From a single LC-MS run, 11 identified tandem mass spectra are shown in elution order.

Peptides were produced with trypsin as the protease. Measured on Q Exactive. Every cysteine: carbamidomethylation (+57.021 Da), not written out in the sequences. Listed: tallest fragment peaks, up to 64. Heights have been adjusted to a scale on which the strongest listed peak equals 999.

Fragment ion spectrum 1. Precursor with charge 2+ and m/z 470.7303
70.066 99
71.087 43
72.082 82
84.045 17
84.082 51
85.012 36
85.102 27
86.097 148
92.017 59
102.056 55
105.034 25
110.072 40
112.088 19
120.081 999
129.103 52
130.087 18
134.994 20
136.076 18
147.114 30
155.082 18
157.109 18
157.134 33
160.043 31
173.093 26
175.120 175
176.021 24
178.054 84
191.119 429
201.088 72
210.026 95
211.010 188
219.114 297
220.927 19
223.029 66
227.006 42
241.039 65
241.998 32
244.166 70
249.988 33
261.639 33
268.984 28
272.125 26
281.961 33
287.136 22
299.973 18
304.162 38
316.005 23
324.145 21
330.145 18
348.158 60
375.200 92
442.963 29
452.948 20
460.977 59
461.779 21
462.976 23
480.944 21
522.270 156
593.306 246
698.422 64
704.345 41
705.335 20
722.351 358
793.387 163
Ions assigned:
120.081	imm(F)
191.119	a2+
722.351	y6+
219.114	b2+
593.306	y5+
175.120	y1+
793.387	y7+
522.270	y4+
375.200	y3+
201.088	internal AE
348.158	b3+
102.056	imm(E)
704.345	y6-H2O+
304.162	y2+
261.639	y4++
272.125	internal AEA
173.093	internal AE-CO
287.136	y2-NH3+
112.088	imm(R-NH3)
157.109	y1-H2O+
330.145	b3-H2O+
84.045	imm(E-H2O)
Putative IDs: {"FAEAFAER": "very high"}
PTMs: none; Cleavages seen: 7 of 7

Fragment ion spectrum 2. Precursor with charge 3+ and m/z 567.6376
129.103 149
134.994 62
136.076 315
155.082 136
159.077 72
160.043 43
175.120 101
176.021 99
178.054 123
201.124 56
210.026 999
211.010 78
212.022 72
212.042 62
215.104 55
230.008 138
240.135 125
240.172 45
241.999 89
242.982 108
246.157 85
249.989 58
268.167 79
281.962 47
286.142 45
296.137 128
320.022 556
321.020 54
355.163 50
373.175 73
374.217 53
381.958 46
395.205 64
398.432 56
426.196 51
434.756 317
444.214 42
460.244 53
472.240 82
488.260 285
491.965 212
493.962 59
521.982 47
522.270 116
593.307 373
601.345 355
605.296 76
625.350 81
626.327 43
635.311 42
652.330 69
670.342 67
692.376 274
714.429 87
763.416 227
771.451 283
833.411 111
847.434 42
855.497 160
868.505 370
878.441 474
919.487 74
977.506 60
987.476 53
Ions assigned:
868.505	y8+
601.345	y5+
434.756	y8++
136.076	imm(Y)
488.260	y4+
771.451	y7+
833.411	b7+
175.120	y1+
714.429	y6+
472.240	b4+
268.167	internal PGI
373.175	internal EKD
652.330	b6-H2O+
670.342	b6+
201.124	a2+
987.476	b9+
374.217	y3+
355.163	internal EKD-H2O
Putative IDs: {"VEKDPTYPGIINAQR": "very high"}
PTMs: none; Cleavages seen: 9 of 14

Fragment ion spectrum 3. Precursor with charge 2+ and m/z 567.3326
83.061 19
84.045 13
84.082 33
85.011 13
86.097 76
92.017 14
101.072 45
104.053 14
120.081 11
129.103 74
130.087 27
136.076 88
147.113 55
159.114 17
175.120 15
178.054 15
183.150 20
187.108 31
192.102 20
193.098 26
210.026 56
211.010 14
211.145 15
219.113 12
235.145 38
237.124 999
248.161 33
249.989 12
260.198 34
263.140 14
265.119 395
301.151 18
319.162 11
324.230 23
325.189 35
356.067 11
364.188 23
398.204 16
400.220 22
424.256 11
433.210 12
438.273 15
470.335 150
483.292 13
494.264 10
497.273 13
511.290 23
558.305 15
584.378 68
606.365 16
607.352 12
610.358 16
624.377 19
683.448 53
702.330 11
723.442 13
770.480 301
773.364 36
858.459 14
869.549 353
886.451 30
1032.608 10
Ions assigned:
237.124	a2+
265.119	b2+
869.549	y8+
770.480	y7+
470.335	y4+
136.076	imm(Y)
86.097	imm(L/I)
129.103	y1-H2O+
584.378	y5+
147.113	y1+
683.448	y6+
235.145	internal YV-CO
325.189	internal NPI
260.198	y2+
84.082	imm(K-NH3)
187.108	internal VS
130.087	y1-NH3+
324.230	internal PIL
364.188	b3+
400.220	internal VSVN
183.150	internal PI-CO
301.151	internal SVN
159.114	internal VS-CO
398.204	internal SVNP
211.145	internal PI
438.273	internal NPIL
263.140	internal YV
433.210	b4-H2O+
424.256	internal VNPI
1032.608	y9+
Putative IDs: {"TYVSVNPILK": "very high"}
PTMs: none; Cleavages seen: 8 of 9

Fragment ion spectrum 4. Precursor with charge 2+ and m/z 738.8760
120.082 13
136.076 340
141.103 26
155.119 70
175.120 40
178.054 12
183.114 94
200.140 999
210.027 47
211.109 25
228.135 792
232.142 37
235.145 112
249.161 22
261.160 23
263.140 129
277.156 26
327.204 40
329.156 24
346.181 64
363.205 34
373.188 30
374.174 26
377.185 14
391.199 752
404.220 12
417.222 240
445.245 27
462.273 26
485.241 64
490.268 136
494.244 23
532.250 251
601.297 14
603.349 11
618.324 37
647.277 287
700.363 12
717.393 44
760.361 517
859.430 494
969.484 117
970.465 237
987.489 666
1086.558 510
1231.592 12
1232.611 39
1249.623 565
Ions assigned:
200.140	a2+
228.135	b2+
391.199	b3+
987.489	y9+
1249.623	y11+
760.361	y7+
1086.558	y10+
859.430	y8+
136.076	imm(Y)
647.277	y6+
532.250	y5+
417.222	y4+
970.465	y9-NH3+
490.268	b4+
263.140	internal YV
969.484	y9-H2O+
235.145	internal YV-CO
485.241	y9-H2O++
346.181	y3+
717.393	b6+
327.204	internal VQV
175.120	y1+
618.324	b5+
232.142	y2+
363.205	a3+
373.188	b3-H2O+
374.174	b3-NH3+
462.273	a4+
277.156	internal IY
211.109	b2-NH3+
329.156	y3-NH3+
494.244	y9++
249.161	internal IY-CO
601.297	b5-NH3+
700.363	b6-NH3+
Putative IDs: {"NIYVQVIDDANGR": "very high"}
PTMs: none; Cleavages seen: 11 of 12

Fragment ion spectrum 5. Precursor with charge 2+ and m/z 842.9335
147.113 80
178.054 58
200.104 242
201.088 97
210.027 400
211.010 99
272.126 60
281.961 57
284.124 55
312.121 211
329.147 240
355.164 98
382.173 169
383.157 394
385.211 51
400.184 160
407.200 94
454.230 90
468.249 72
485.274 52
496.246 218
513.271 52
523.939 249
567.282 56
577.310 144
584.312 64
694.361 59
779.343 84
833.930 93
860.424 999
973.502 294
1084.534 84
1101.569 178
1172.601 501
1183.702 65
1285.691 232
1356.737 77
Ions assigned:
860.424	y8+
1172.601	y11+
383.157	b4-NH3+
973.502	y9+
200.104	b2+
329.147	b3+
1285.691	y12+
496.246	b5-NH3+
312.121	b3-NH3+
1101.569	y10+
382.173	b4-H2O+
400.184	b4+
577.310	y5+
355.164	internal PADA
201.088	internal AE
407.200	y3+
833.930	prec-H2O++
454.230	internal PADAV
1084.534	y10-NH3+
147.113	y1+
1356.737	y13+
584.312	b6+
272.126	internal AEA
694.361	b7-H2O+
567.282	b6-NH3+
284.124	internal PAD
513.271	b5+
485.274	a5+
385.211	internal AEAL
Putative IDs: {"QAEALAQLPADAVMEK": "very high"}
PTMs: none; Cleavages seen: 10 of 15

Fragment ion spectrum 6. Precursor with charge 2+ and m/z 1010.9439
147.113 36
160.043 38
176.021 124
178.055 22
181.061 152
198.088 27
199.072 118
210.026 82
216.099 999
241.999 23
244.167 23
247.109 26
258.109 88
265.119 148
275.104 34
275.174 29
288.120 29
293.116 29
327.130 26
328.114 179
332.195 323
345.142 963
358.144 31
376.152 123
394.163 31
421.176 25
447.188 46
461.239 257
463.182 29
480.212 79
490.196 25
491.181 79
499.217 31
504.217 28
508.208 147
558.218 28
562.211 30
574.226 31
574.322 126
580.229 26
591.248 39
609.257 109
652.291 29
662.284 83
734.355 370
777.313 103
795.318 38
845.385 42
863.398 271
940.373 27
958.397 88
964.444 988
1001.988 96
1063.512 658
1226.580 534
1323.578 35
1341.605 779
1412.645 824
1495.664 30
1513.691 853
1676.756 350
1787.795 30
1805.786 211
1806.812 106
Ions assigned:
216.099	b2+
964.444	y9+
345.142	b3+
1513.691	y14+
1412.645	y13+
1341.605	y12+
1063.512	y10+
1226.580	y11+
734.355	y7+
1676.756	y15+
332.195	y4+
863.398	y8+
461.239	y5+
1805.786	y16+
328.114	b3-NH3+
265.119	internal YT
508.208	b4+
574.322	y6+
376.152	internal EYT-H2O
199.072	b2-NH3+
609.257	b5+
777.313	b7-H2O+
258.109	internal QE
662.284	b6-H2O+
491.181	b4-NH3+
480.212	a4+
845.385	y8-H2O+
591.248	b5-H2O+
795.318	b7+
147.113	y1+
275.104	internal EY-H2O
394.163	internal EYT
1787.795	y16-H2O+
293.116	internal EY
275.174	y3+
288.120	internal TAD
504.217	internal TECL
940.373	b8-H2O+
198.088	b2-H2O+
327.130	b3-H2O+
247.109	internal YT-H2O
421.176	internal QEY
490.196	b4-H2O+
Putative IDs: {"SQEYTADYVTECLEGGAK": "very high"}
PTMs: only the fixed ones; Cleavages seen: 15 of 17

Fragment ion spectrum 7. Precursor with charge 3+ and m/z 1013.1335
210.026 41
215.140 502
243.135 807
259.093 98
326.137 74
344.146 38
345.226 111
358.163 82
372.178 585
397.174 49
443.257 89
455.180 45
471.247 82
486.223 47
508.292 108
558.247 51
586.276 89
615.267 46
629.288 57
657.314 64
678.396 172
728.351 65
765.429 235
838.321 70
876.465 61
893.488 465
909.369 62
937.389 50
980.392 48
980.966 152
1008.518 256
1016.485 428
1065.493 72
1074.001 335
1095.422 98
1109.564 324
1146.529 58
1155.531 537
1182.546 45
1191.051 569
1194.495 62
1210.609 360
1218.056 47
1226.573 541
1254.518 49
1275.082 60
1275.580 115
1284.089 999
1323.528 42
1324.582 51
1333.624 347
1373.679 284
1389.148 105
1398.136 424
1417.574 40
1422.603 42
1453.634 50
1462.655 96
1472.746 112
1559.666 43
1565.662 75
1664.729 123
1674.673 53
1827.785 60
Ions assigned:
1284.089	y23++
243.135	b2+
372.178	b3+
1191.051	y21++
1226.573	y22++
1155.531	y20++
215.140	a2+
893.488	y8+
1016.485	y18++
1398.136	y25++
1210.609	y11+
1333.624	y24++
1074.001	y19++
1109.564	y10+
1373.679	y12+
1008.518	y9+
765.429	y7+
678.396	y6+
980.966	y17++
1664.729	b15+
1275.580	y23-NH3++
1472.746	y13+
345.226	y3+
508.292	y4+
1389.148	y25-H2O++
259.093	internal EE
1462.655	y26++
586.276	b5+
358.163	internal EEV
471.247	b4+
1565.662	b14+
326.137	internal EVD-H2O
1065.493	y19-NH3++
728.351	b7+
657.314	b6+
876.465	y8-NH3+
1827.785	b16+
1275.082	y23-H2O++
1146.529	y20-H2O++
1218.056	y22-NH3++
1182.546	y21-NH3++
344.146	internal EVD
Putative IDs: {"LEEVDAAYDAGRCDVYTTDQSGLYGIR": "very high"}
PTMs: only the fixed ones; Cleavages seen: 20 of 26

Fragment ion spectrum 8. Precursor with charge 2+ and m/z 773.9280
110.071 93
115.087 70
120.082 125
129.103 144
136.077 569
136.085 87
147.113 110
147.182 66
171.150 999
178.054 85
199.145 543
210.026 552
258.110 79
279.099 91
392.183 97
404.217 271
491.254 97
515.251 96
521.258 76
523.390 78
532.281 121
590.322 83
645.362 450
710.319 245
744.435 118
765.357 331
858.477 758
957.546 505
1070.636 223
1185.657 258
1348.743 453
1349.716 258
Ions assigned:
171.150	a2+
858.477	y8+
136.077	imm(Y)
199.145	b2+
957.546	y9+
1348.743	y12+
645.362	y6+
404.217	y4+
1185.657	y11+
1070.636	y10+
129.103	y1-H2O+
532.281	y5+
744.435	y7+
147.113	y1+
491.254	internal VYDL
392.183	internal YDL
515.251	y5-NH3+
279.099	internal YD
590.322	b5+
258.110	internal GEA
Putative IDs: {"VVYDLVNVIQGEAK": "very high"}
PTMs: none; Cleavages seen: 10 of 13

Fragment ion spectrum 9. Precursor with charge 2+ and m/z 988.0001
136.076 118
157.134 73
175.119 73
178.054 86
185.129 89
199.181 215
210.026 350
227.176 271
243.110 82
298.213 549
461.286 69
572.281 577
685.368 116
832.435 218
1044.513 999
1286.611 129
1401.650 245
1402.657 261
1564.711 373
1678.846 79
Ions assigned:
1044.513	y9+
572.281	y5+
298.213	b3+
1564.711	y13+
227.176	b2+
1402.657	y12+ iso1
1401.650	y12+
832.435	y7+
199.181	a2+
1286.611	y11+
136.076	imm(Y)
685.368	y6+
185.129	internal LA
243.110	internal NQ
175.119	y1+
157.134	internal LA-CO
Putative IDs: {"LLALYDNQPDFIGPNER": "very high"}
PTMs: none; Cleavages seen: 10 of 16

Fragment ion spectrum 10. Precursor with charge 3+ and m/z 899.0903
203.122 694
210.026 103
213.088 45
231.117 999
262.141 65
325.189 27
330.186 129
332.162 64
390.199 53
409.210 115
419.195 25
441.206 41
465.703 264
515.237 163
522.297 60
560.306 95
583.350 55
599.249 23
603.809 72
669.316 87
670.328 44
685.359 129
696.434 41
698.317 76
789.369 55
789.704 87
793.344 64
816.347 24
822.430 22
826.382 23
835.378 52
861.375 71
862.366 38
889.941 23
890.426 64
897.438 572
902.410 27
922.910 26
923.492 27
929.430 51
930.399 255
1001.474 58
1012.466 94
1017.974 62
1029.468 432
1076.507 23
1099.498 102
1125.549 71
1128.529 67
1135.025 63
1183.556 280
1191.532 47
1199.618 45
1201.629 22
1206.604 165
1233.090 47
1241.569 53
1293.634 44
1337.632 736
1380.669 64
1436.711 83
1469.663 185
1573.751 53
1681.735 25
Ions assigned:
231.117	b2+
1337.632	y11+
203.122	a2+
897.438	y7+
1183.556	y21++
330.186	b3+
685.359	y5+
409.210	y3+
1099.498	y19++
1012.466	y8+
669.316	y11++
789.704	y21+++ iso1
1436.711	y12+
1125.549	y9+
262.141	y2+
332.162	internal PAY
1135.025	y20++
1017.974	y18++
522.297	y4+
789.369	y21+++
1241.569	b12-H2O+
1573.751	y13+
1233.090	y22++
213.088	internal PD
419.195	internal PAYS
Putative IDs: {"MVVPAYSASSEHVPDIDPDYLFDK": "very high"}
PTMs: none; Cleavages seen: 15 of 23

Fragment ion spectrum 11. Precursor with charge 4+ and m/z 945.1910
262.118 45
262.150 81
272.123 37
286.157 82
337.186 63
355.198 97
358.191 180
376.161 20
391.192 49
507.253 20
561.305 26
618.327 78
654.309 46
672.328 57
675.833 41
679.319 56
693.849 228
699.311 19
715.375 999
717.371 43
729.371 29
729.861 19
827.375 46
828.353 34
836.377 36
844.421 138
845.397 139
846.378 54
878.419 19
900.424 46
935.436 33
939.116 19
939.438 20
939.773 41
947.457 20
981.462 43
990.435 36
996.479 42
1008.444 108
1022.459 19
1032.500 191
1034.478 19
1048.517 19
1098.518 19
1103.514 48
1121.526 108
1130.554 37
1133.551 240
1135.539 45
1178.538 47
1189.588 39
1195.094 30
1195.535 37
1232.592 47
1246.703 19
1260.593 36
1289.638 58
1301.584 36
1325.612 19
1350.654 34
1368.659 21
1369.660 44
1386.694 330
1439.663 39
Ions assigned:
715.375	y7+
1386.694	y14+
1133.551	y11+
693.849	y14++
1032.500	y10+
358.191	y7++
844.421	y8+
1121.526	b10+
1008.444	b9+
355.198	internal PGVT
286.157	b2+
262.150	y2+
618.327	y6+
1289.638	y13+
391.192	y3+
1103.514	b10-H2O+
1232.592	y12+
1178.538	b11+
827.375	b8-H2O+
262.118	internal FN
1369.660	y14-NH3+
1439.663	b13+
990.435	b9-H2O+
828.353	b8-NH3+
729.371	y15++
561.305	y5+
1368.659	y14-H2O+
376.161	internal NFN
1325.612	b12+
699.311	b7-H2O+
Putative IDs: {"VWSGTDAQYLGFNFNVMDSSTAPGVTSTEPGGLESR": "very high"}
PTMs: none; Cleavages seen: 18 of 35